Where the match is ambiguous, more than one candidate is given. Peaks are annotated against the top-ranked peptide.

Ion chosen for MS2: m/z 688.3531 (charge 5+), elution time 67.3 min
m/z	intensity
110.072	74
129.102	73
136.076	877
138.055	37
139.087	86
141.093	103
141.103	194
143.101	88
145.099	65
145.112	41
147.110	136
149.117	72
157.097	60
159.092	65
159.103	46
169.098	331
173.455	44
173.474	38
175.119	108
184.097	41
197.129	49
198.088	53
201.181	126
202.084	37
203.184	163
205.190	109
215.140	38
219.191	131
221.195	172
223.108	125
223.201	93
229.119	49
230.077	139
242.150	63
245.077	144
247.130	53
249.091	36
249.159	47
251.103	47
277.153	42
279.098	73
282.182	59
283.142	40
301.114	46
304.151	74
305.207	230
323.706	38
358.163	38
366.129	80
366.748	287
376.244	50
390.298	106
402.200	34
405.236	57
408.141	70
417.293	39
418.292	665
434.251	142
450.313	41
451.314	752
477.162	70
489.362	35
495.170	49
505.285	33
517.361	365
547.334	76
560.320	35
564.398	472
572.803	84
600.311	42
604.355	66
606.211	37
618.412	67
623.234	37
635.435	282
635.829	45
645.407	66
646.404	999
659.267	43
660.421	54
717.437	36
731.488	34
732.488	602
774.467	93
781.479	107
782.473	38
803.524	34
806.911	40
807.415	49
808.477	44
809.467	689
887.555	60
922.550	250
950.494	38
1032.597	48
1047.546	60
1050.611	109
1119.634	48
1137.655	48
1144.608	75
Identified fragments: 451.314 [y1]; 564.398 [y2]; 635.435 [y3]; 732.488 [y4]; 366.748 [y4^2]; 803.524 [y5]; 1032.597 [y7]; 418.292 [b1]; 517.361 [b2]; 646.404 [b3]; 809.467 [b4]; 922.550 [b5]; 1050.611 [b6]; 1119.634 [b7-H2O]; 390.298 [a1]; 618.412 [a3]; 129.102 [internal GV-CO]; 141.103 [internal AP-CO]; 157.097 [internal GV]; 169.098 [internal AP]; 197.129 [internal IT-H2O]; 215.140 [internal IT]; 223.108 [internal SY-CO]; 229.119 [internal VE]; 230.077 [internal ND]; 242.150 [internal LQ]; 245.077 [internal DE]; 249.091 [internal M(+15.99)T]; 249.159 [internal YL-CO]; 251.103 [internal SY]; 277.153 [internal YL]; 279.098 [internal YD]; 282.182 [internal PAL]; 301.114 [internal NDA]; 366.129 [internal SYD]; 408.141 [internal YDE]; 495.170 [internal SYDE]; 136.076 [imm Y]
Putative IDs:
* (+304.21)-IVEYLQSYDEITAM(+15.99)TGDGVNDAPALK(+304.21) (confidence 99%)
Molecular formula: C137[13C]14H241N35[15N]2O51S
Monoisotopic mass: 3436.7533 Da
Error: -7.0 ppm
Share of listed intensity explained: 67%
Precursor neutral mass: 3436.729 Da

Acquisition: The sample was taken from Sus scrofa domesticus. Experimental condition: run type: fraction series; strain: Duroc x Landrace x Large White crossbred; material: longissimus dorsi skeletal muscle; multiplexed diets: control (1.31% lysine), lysine deficiency (0.83% lysine), lysine rescue, pooled reference; fraction: 14. The peptides result from digestion with trypsin. Tandem mass spectra were obtained on Orbitrap Fusion by means of HCD fragmentation.